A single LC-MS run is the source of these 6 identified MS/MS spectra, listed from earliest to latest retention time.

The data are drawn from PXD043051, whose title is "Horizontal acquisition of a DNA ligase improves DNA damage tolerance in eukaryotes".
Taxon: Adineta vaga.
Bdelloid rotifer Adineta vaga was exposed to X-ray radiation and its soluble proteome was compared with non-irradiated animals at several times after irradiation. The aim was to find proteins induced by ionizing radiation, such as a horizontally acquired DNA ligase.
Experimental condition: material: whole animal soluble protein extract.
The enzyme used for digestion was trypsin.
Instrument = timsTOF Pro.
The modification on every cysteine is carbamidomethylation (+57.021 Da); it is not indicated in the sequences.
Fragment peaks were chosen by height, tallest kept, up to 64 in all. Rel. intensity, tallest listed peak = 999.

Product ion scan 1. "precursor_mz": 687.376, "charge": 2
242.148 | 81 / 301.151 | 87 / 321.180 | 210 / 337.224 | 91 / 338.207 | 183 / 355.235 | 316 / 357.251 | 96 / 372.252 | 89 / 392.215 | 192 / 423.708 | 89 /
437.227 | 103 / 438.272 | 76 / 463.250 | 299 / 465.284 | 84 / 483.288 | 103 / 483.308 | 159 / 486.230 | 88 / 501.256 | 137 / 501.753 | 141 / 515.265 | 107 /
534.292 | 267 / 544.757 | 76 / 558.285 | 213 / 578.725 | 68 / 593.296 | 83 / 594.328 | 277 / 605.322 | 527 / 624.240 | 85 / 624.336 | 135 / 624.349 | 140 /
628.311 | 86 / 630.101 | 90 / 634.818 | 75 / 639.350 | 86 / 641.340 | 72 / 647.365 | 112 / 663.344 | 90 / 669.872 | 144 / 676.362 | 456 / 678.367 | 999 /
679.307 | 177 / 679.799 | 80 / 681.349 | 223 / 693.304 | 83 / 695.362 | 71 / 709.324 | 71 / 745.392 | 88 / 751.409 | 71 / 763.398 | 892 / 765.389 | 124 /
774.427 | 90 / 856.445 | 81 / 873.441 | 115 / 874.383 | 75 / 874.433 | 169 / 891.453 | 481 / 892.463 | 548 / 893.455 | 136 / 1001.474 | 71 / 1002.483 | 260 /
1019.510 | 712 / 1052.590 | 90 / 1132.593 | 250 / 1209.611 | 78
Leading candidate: QLIQQSAAAAASSK (0.99)
Elemental formula: C57H100N18O21
Order not fixed by the main ion series: Q1-L2, S12-K14
Fragment ions:
678.37	p-H2O^2+
763.40	y9
1019.51	y11
892.46	y10 iso1
605.32	y7
891.45	y10
676.36	y8
355.24	b3
463.25	y5
594.33	b5-NH3
534.29	y6
1002.48	y11-NH3
1132.59	y12
681.35	b6-NH3
558.29	y12-NH3^2+
321.18	y3
392.22	y4
338.21	b3-NH3
874.43	y10-NH3
501.75	y11-NH3^2+
501.26	y11-H2O^2+
873.44	y10-H2O
483.29	b4
437.23	y10-H2O^2+
337.22	b3-H2O
745.39	y9-H2O
301.15	int(SAAA)
465.28	b4-H2O
242.15	b2
1209.61	b13-H2O
751.41	b7-H2O

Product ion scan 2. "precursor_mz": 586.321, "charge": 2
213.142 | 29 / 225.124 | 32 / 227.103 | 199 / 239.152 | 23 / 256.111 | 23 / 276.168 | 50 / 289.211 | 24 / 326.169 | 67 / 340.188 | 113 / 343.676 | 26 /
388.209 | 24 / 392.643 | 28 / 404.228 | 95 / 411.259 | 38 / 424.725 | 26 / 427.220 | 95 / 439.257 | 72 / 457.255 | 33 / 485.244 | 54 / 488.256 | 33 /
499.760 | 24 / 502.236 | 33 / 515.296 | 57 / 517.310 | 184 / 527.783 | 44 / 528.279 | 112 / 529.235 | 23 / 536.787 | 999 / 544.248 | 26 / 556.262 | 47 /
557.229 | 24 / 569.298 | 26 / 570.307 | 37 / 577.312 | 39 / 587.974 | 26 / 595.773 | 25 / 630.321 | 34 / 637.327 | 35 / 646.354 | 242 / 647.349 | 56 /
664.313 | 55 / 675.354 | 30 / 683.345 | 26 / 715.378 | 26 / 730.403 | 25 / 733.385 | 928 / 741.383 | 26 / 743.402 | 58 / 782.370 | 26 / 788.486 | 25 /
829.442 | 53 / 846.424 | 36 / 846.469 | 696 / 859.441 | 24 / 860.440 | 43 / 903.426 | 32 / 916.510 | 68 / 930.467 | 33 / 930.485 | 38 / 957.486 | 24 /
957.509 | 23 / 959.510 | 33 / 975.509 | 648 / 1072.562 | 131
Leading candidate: VPELSEIQTR (0.99)
Elemental formula: C50H86N14O18
Order not fixed by the main ion series: T9-R10
Fragment ions:
536.79	y9^2+
733.39	y6
846.47	y7
975.51	y8
646.35	y5
227.10	int(PE)
517.31	y4
1072.56	y9
340.19	int(PEL)
528.28	y9-NH3^2+
404.23	y3
427.22	int(PELS)
439.26	b4
326.17	b3
829.44	y7-NH3
276.17	y2
556.26	int(PELSE)
527.78	y9-H2O^2+
577.31	p-H2O^2+
411.26	a4
637.33	b6-H2O
488.26	y8^2+
715.38	y6-H2O
957.51	y8-H2O

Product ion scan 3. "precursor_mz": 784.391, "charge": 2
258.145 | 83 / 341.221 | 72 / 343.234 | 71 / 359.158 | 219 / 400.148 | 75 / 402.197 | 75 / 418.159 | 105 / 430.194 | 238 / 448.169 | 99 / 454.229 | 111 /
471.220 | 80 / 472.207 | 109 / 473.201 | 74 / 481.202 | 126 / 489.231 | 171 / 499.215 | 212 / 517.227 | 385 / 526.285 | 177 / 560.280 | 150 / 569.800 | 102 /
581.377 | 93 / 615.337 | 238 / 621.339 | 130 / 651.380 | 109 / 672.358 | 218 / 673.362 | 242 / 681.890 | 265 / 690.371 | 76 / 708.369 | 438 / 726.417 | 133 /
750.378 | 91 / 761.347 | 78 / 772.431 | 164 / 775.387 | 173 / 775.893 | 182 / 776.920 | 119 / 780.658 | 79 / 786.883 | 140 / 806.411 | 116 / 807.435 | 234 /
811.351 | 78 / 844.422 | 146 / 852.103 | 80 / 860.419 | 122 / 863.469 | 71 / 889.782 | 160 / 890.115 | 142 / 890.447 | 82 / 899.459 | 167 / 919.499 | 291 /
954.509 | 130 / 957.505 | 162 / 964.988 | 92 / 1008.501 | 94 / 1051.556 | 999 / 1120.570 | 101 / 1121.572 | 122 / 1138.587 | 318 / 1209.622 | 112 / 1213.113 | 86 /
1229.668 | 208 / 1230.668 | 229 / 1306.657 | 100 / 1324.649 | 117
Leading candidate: SGVDASPFVSGEIFR (0.99)
Elemental formula: C70H106N18O23
Order not fixed by the main ion series: S1-V3, G11-R15
Fragment ions:
1051.56	y9
708.37	y6
517.23	b6
1138.59	y10
430.19	b5
807.44	y7
359.16	b4
499.22	b6-H2O
775.89	p-NH3^2+
526.29	y9^2+
775.39	p-H2O^2+
489.23	a6
621.34	y5
954.51	y8
1121.57	y10-NH3
860.42	b9
1324.65	y12
1209.62	y11
569.80	y10^2+
1120.57	y10-H2O
1306.66	y12-H2O
761.35	b8
402.20	a5

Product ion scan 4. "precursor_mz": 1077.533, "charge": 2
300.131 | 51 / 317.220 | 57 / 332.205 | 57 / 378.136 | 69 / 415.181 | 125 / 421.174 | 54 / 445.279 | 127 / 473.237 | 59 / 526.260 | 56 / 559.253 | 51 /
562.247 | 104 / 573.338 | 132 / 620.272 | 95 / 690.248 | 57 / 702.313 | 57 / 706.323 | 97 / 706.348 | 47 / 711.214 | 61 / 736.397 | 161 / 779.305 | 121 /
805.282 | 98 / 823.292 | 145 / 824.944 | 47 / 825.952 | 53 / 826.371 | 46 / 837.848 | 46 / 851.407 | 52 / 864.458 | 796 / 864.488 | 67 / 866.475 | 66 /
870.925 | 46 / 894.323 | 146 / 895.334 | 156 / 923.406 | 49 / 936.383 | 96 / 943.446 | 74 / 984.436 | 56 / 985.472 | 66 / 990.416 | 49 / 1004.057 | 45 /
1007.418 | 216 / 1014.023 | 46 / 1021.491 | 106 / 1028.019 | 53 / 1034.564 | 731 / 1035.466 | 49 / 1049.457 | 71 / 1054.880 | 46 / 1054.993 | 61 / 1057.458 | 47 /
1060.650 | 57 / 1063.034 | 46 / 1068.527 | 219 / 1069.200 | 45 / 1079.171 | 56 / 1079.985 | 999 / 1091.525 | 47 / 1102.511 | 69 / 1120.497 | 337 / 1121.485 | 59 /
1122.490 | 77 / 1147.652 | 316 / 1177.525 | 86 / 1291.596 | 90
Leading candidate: LADDFGCDLIGIQYQQGLK (0.99)
Elemental formula: C95H148N24O31S
Order not fixed by the main ion series: L1-A2, G6-C7, G17-K19
Fragment ions:
864.46	y7
1034.56	y9
1120.50	b10
1147.65	y10
1068.53	p-H2O^2+
1007.42	b9
736.40	y6
895.33	b8 iso1
894.32	b8
573.34	y5
445.28	y4
415.18	b4
779.31	b7
562.25	b5
1177.53	b11
985.47	y17^2+
317.22	y3

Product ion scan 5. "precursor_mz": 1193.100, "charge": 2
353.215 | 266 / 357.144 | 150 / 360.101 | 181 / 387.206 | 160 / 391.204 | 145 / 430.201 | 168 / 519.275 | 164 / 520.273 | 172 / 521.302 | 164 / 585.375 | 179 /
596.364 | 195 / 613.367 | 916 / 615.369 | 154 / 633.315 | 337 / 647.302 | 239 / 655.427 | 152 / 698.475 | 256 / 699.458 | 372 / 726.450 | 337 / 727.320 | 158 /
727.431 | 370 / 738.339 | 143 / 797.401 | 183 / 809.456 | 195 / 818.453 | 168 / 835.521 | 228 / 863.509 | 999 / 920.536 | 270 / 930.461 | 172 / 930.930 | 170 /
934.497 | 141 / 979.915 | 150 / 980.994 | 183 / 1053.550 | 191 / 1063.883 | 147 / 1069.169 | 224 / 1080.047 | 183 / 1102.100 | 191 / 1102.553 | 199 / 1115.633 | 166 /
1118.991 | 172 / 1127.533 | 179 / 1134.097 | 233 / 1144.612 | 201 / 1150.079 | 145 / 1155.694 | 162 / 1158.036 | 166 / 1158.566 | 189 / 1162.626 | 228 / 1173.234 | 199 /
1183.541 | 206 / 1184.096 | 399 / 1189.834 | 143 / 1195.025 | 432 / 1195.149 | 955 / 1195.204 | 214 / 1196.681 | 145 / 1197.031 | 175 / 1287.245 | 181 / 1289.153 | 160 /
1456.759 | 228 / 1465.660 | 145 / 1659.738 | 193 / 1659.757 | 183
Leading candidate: APLAFLIHGGPQNSWYNTWGR (0.90)
Elemental formula: C112H157N31O28
Order not fixed by the main ion series: A1-A4, F5-L6, G10-Q12, N13-Y16, T18-R21
Fragment ions:
863.51	b8
613.37	b6
1184.10	p-H2O^2+
633.32	y5
726.45	b7
920.54	b9
353.22	b4
647.30	y10-H2O^2+
835.52	a8
1183.54	y9
1659.74	y14
585.38	a6
519.28	y4
1465.66	y12

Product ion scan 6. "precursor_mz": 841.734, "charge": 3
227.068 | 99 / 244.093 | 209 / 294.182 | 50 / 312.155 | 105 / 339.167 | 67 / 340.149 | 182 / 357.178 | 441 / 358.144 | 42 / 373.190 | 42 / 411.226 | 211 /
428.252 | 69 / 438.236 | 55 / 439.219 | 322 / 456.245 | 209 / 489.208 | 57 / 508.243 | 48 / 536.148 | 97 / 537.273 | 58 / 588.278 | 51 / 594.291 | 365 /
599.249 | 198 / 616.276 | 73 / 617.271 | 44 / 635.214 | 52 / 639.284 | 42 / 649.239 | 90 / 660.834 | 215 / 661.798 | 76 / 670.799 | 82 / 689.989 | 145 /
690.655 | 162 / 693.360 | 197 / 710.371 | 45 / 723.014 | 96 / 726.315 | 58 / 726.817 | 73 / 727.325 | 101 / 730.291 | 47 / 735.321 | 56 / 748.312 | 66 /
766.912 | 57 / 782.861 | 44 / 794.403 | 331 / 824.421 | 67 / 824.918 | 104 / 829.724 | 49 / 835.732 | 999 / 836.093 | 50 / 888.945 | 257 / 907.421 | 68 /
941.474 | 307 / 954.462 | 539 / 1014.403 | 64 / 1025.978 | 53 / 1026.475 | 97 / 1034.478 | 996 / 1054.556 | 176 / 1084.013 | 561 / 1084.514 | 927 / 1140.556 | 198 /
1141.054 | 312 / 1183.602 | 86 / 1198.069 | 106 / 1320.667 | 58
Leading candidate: QDIICMEDLVHEVFTVGENFK (0.90)
Elemental formula: C111H171N27O36S2
Order not fixed by the main ion series: I4-V13, E18-N19, F20-K21
Fragment ions:
835.73	p-H2O^3+
1084.51	y18^2+ iso1
1084.01	y18^2+
357.18	b3
594.29	y5
794.40	y7
1141.05	y19^2+ iso1
941.47	y8
244.09	b2
1140.56	y19^2+
693.36	y6
340.15	b3-NH3
1198.07	y20^2+
227.07	b2-NH3
536.15	int(CMED)
723.01	y18^3+
907.42	b15-NH3^2+
339.17	b3-H2O
537.27	y4
294.18	y2
782.86	b13-H2O^2+